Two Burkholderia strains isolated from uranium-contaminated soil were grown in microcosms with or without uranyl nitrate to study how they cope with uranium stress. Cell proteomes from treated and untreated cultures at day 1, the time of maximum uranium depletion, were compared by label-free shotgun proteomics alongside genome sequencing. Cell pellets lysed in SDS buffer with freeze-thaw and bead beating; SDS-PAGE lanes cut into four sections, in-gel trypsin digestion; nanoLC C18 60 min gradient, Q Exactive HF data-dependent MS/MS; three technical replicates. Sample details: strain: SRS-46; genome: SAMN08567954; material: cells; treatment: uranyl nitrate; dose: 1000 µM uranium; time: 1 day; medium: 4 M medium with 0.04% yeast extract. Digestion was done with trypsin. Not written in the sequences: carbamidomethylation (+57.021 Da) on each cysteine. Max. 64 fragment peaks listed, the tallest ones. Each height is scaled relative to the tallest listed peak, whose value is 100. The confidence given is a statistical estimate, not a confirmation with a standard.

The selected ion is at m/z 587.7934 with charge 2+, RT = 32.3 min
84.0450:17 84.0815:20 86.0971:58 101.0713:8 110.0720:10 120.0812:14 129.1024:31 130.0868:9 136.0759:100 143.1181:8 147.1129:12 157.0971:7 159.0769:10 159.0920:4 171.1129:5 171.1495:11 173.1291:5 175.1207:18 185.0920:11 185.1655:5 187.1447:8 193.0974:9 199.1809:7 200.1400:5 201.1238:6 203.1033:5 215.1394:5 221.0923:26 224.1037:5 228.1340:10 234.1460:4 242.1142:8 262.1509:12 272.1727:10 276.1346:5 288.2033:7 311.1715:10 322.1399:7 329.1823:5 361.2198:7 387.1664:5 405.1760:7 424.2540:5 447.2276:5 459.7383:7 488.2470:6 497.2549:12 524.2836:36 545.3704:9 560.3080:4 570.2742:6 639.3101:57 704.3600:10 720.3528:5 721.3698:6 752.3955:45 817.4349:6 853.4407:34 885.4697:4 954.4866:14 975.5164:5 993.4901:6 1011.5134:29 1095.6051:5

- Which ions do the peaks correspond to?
  175.1207 y1 +R | 262.1509 y2 +S | 361.2198 y3 +V | 524.2836 y4 +Y | 639.3101 y5 +D | 752.3955 y6 +L | 853.4407 y7 +T | 954.4866 y8 +T | 1011.5134 y9 +G | 221.0923 b2 +YG | 322.1399 b3 +T | 497.2549 y9-H2O++ | 405.1760 b4-H2O | 193.0974 a2 | 159.0769 internal GT | 185.0920 internal TT-H2O | 187.1447 internal TL-CO | 203.1033 internal TT | 215.1394 internal TL | 86.0971 immonium L/I | 136.0759 immonium Y

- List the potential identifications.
  YGTTLDYVSR
Conf.: firm, 99%
Other candidates: -

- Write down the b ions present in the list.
  b2 and b3.

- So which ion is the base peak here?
  The identity of the m/z 136.0759 peak is immonium Y: the immonium ion of tyrosine.

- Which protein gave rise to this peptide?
  glutathione-specific gamma-glutamylcyclotransferase (JAO13_16360, A0A8I1AM81, Burkholderia cepacia), residues 178 to 187; the same sequence is also encoded elsewhere (other genes: 10).